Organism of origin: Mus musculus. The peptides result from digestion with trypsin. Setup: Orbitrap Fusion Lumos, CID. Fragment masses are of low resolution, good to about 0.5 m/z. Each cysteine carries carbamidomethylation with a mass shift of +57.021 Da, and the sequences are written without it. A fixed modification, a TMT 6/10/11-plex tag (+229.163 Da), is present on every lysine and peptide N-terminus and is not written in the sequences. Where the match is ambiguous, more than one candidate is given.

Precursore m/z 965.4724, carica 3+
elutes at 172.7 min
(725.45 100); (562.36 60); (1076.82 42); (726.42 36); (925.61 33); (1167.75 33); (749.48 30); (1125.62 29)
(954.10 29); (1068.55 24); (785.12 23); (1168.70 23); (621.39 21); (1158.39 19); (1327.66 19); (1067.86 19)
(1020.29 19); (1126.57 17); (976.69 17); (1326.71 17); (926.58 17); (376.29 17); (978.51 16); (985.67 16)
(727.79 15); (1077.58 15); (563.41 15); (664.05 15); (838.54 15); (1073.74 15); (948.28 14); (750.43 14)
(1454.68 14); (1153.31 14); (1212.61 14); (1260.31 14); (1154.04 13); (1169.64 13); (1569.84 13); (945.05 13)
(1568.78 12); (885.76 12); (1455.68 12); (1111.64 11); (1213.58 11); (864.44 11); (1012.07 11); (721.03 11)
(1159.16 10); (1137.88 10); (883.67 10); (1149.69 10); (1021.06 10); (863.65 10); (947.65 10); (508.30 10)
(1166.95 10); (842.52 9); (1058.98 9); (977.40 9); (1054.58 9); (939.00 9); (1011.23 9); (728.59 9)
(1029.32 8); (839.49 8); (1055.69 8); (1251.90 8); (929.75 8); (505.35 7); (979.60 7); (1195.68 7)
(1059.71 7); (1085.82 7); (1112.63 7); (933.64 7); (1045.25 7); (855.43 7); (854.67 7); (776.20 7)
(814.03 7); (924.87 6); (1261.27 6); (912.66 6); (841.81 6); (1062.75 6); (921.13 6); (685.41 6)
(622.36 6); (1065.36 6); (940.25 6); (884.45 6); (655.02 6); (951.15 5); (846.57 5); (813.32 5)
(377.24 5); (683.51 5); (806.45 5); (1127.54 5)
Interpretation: FMIQGGDFSNQNGTGGESIYGEK 99%
Modifications: only the fixed ones; Molecular formula: C120[13C]8H194N30[15N]2O42S; Theoretical neutral mass: 2893.3958 Da; Precursor error: -0.2 ppm; From protein: Peptidyl-prolyl cis-trans isomerase D (Ppid, Q9CR16); Residues: 80-102; Measured neutral mass: 2893.395 Da; Stretches of unproven order: F1-M2, G6-D7, N10-Q11, G13-G15
Ions assigned:
mz,ion
376.29,y(1)
505.35,y(2)
562.36,y(3)
725.45,y(4)
838.54,y(5)
925.61,y(6)
1054.58,y(7)
1111.64,y(8)
664.05,y(11)(2+)
721.03,y(12)(2+)
841.81,y(14)(2+)
885.76,y(15)(2+)
1045.25,y(18)(2+)
1073.74,y(19)(2+)
1137.88,y(20)(2+)
508.30,b(2)
621.39,b(3)
749.48,b(4)
806.45,b(5)
978.51,b(7)
1125.62,b(8)
1212.61,b(9)
1454.68,b(11)
921.13,b(16)(2+)
985.67,b(17)(2+)
1029.32,b(18)(2+)
1260.31,b(22)(2+)
846.57,b(6)-NH3
883.67,b(15)-H2O(2+)
976.69,b(17)-H2O(2+)
1076.82,b(19)-H2O(2+)
785.12,y(13)(2+) or b(12)(2+)
1326.71,b(10) or y(11)
1568.78,y(13) or b(12)
563.41,y(3)+i
622.36,b(3)+i
726.42,y(4)+i
750.43,b(4)+i
839.49,y(5)+i
926.58,y(6)+i
979.60,b(7)+i
1112.63,y(8)+i
1126.57,b(8)+i
1213.58,b(9)+i
1455.68,b(11)+i